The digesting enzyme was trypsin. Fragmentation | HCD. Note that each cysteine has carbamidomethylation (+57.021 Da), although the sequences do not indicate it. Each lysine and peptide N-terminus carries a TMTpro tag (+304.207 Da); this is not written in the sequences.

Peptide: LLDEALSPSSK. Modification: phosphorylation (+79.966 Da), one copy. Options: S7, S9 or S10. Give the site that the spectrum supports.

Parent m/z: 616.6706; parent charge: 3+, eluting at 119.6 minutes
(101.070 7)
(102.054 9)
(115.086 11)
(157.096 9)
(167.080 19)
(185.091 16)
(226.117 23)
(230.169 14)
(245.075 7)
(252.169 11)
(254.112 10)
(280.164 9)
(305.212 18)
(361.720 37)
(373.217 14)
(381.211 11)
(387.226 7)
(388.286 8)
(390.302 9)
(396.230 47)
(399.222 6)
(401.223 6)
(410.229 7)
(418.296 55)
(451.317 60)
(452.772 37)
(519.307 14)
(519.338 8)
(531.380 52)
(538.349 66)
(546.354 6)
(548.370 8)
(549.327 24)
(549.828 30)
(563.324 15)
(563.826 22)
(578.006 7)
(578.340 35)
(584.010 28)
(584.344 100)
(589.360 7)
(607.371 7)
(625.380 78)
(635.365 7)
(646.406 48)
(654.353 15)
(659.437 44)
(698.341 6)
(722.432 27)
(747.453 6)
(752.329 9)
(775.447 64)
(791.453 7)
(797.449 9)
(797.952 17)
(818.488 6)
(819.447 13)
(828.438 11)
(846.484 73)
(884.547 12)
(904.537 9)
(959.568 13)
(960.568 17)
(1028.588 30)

Placement on S7 fits y4++ at 361.720, y3+ at 625.380 and y4+ at 722.432; placement on S9 does not. Ion evidence (y4++ at 361.720, y2+ at 538.349 and y3+ at 625.380) fits S7, not S10. Site = S7; peptide = LLDEALS[Phospho]PSSK.

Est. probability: 0.99
Peak assignments: 451.317 is y1+, 538.349 is y2+, 625.380 is y3+, 722.432 is y4+, 361.720 is y4++, 418.296 is b1+, 531.380 is b2+, 646.406 is b3+, 775.447 is b4+, 846.484 is b5+, 959.568 is b6+, 607.371 is y3-H2O+, 791.453 is y5-H3PO4+, 396.230 is y5-H3PO4++, 904.537 is y6-H3PO4+, 452.772 is y6-H3PO4++, 1028.588 is b7-H3PO4+, 390.302 is a1+, 747.453 is a4+, 818.488 is a5+, 584.010 is p-H3PO4+++, 157.096 is int PS-CO, 167.080 is int PS-H2O, 185.091 is int PS, 245.075 is int DE, 102.054 is imm(E), 305.212 is whole tag